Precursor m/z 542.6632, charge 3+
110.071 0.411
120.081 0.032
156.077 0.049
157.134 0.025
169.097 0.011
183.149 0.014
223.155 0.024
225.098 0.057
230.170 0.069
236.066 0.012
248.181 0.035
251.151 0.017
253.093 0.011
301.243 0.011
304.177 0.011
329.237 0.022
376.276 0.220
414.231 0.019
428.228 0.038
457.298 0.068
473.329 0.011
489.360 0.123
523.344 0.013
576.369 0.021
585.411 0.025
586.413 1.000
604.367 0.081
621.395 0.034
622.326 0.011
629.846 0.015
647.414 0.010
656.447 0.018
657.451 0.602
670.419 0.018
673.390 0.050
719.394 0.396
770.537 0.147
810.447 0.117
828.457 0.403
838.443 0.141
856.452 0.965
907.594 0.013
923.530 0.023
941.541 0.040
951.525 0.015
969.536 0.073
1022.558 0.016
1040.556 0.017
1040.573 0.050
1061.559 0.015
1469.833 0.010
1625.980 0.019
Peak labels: imm(H) (110.071), imm(F) (120.081), AP internal (169.097), HI-CO internal (223.155), N[+0.9840]H-CO internal (225.098), cleaved tag (230.170), HI internal (251.151), N[+0.9840]H internal (253.093), a1 (301.243), b1 (329.237), y1 (376.276), b2 (457.298), y2 (489.360), a3 (576.369), y3 (586.413), b3 (604.367), y4 (657.451), b4 (719.394), y5 (770.537), a5 (828.457), b5-H2O (838.443), b5 (856.452), y6 (907.594), a6 (941.541), b6-H2O (951.525), b6 (969.536), b7-H2O (1022.558), b7 (1040.573), p (1625.980)
Candidate: [+229.1629]-VQFN[+0.9840]HIAPLK[+229.1629]
Estimated probability: 99%
Not ruled out: nothing close
PTMs: a TMT 6/10/11-plex tag on the N-terminus, deamidation on N4 and a TMT 6/10/11-plex tag on K10
Formula: C71[13C]8H126N16[15N]2O18
Monoisotopic mass: 1624.9707 Da
Precursor error: -1.8 ppm
Matched intensity: 90%
Backbone bonds with an ion: 9 of 9
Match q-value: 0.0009
Order not fixed by the main ion series: none

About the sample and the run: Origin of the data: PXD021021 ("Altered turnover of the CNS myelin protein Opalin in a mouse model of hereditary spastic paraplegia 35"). Biological source: Mus musculus. The study asks how loss of fatty acid 2-hydroxylase (FA2H), the cause of spastic paraplegia 35, changes the protein make-up of central nervous system myelin. Brain myelin from wild-type and FA2H knockout mice aged 6, 13 and 17 months was compared by TMT-labelled quantitative proteomics. Sample details: material: brain myelin; mixed conditions: wild type and FA2H knockout at 6, 13 and 17 months. Proteins were digested with trypsin. Note that the instrument was LTQ Orbitrap Velos. Fragment peaks have been charge-reduced to 1+ wherever their charge could be determined.